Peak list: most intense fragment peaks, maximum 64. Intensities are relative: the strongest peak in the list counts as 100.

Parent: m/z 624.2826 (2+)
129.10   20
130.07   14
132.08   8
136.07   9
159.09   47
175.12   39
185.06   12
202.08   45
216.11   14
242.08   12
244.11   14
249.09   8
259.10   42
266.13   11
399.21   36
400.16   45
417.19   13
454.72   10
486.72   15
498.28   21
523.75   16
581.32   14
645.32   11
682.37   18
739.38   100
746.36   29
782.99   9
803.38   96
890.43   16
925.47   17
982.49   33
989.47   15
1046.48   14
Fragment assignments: imm(W) 159.09 | y1 175.12 | b2-NH3 185.06 | b2 202.08 | int GW-CO 216.11 | b3-NH3 242.08 | int GW 244.11 | int TM[Oxidation] 249.09 | b3 259.10 | y3 399.21 | y8-NH3++ 486.72 | y4 498.28 | y9++ 523.75 | y5 645.32 | y6-CH4SO 682.37 | y7-CH4SO 739.38 | y6 746.36 | y7 803.38 | y8-CH4SO 925.47 | y9-CH4SO 982.49 | y8 989.47 | y9 1046.48
Peptide: SNGWGTM[Oxidation]VSHR
Chance of being right: 0.99
Other possibilities: n/a
Molecular formula: C51H78N18O17S; Theoretical neutral mass: 1246.5513 Da; Precursor error: -0.5 ppm; Share of listed intensity explained: 79%; Measured neutral mass: 1246.551 Da; Order taken from the database: S1-N2, S9-H10

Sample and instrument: Proteins were digested with trypsin. Which instrument? Q Exactive HF.